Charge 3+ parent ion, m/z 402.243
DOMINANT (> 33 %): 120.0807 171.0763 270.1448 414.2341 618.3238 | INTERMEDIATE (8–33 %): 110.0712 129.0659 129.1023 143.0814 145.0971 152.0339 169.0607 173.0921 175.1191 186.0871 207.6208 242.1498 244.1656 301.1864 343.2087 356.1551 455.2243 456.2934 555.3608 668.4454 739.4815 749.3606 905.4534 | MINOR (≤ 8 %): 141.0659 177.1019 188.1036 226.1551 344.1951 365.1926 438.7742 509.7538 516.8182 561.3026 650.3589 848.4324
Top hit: TAVGHALVLPAR
Confidence: confident, 99%
PTMs: none | Bonds covered: 8 of 11 | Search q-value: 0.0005 | Observed mass: 1203.707 Da | Termini: one end was not made by the enzyme | Order not shown by the fragments: T1-A2, V3-G4, P10-A11
Annotated peaks:
y1 175.1191
y3 343.2087
y4 456.2934
y5 555.3608
y6 668.4454
y7 739.4815
y8²⁺ 438.7742
y10²⁺ 516.8182
b2 173.0921
b7 650.3589
a2 145.0971
a3 244.1656
internal AVGH 365.1926
immonium H 110.0712

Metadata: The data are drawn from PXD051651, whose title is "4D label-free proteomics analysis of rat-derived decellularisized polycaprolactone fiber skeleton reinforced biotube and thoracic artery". Source organism: Rattus norvegicus. Decellularized scaffolds trypsin-digested; peptides separated on EASY-nLC 1000 nano-UHPLC, NSI ionization, analysed label-free (4D) on Orbitrap Exploris 480. For digestion, trypsin was used. Peptides were fragmented with HCD.